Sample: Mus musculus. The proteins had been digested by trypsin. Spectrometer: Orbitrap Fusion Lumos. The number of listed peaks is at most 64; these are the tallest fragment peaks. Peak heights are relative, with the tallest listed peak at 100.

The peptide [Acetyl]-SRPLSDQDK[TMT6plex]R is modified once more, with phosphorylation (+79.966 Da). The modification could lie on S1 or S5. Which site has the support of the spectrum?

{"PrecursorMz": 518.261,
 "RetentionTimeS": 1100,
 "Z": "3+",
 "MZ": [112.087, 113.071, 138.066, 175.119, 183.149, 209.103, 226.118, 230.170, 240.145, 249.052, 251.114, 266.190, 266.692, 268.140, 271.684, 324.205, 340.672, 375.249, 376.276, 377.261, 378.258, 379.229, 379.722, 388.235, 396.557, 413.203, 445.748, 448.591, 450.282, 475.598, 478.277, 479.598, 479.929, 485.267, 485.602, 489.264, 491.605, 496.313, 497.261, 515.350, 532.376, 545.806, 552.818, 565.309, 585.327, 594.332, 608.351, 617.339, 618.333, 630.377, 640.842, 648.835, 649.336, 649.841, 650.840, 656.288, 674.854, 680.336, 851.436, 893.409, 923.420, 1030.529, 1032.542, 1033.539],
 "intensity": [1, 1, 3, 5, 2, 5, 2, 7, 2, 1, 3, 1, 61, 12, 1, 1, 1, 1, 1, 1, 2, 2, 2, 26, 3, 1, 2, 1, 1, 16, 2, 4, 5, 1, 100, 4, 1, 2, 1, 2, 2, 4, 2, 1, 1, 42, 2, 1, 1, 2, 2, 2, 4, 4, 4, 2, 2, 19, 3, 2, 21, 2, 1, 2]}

The site is S1, that is, [Acetyl]-S[Phospho]RPLSDQDK[TMT6plex]R. Agreement with y6++ at 489.264, y7++ at 545.806 and y8++ at 594.332 is found for S1 but not for S5.

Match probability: 0.99
Fragment matches: 112.087 [imm. R-NH3], 175.119 [y1], 230.170 [whole tag], 266.692 [y2++], 268.140 [b2-H3PO4], 324.205 [y3++], 340.672 [b6-H3PO4++], 379.229 [y4-H2O++], 379.722 [y4-NH3++], 388.235 [y4++], 396.557 [y8+++], 413.203 [int. PLSD], 445.748 [y5++], 448.591 [y9+++], 478.277 [b4-H3PO4], 485.602 [parent-H3PO4+++], 489.264 [y6++], 515.350 [y2-NH3], 532.376 [y2], 545.806 [y7++], 565.309 [b5-H3PO4], 585.327 [y8-H2O++], 594.332 [y8++], 630.377 [y3-NH3], 640.842 [b9-H3PO4++], 656.288 [int. PLSDQD], 680.336 [b6-H3PO4], 923.420 [b8-H3PO4]